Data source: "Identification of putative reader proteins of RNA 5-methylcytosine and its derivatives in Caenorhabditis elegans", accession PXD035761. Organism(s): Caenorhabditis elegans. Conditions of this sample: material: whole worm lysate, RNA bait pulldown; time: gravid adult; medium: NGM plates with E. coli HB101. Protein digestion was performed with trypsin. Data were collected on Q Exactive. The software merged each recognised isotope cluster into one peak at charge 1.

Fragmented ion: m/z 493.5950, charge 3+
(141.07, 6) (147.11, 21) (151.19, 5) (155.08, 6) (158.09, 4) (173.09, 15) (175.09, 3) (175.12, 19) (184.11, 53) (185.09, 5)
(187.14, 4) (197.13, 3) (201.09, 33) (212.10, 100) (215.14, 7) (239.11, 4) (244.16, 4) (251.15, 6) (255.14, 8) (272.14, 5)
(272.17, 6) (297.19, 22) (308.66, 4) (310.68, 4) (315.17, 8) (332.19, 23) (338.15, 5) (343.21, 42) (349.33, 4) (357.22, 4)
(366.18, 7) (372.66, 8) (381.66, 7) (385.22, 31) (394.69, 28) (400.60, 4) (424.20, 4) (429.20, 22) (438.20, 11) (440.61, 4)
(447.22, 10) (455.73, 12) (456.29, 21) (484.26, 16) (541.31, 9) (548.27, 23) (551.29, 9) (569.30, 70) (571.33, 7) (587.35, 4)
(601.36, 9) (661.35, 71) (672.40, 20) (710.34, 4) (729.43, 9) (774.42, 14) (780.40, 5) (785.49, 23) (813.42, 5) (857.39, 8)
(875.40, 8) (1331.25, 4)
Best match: RDIPSPNENIAPR
Estimated probability: 0.99
Alternative assignments: nothing close
Formula: C62H103N21O21; Calculated mass: 1477.7637 Da; Precursor error: -0.4 ppm; Backbone bonds with an ion: 9 of 12; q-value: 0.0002; Measured neutral mass: 1477.763 Da
Peak assignments:
175.12	y1
272.17	y2
343.21	y3
456.29	y4
813.42	y7
455.73	y8++
272.14	b2
385.22	b3
569.30	b5
780.40	b7
158.09	y1-NH3
255.14	y2-NH3
447.22	y8-NH3++
184.11	b3-H2O++
551.29	b5-H2O
357.22	a3
541.31	a5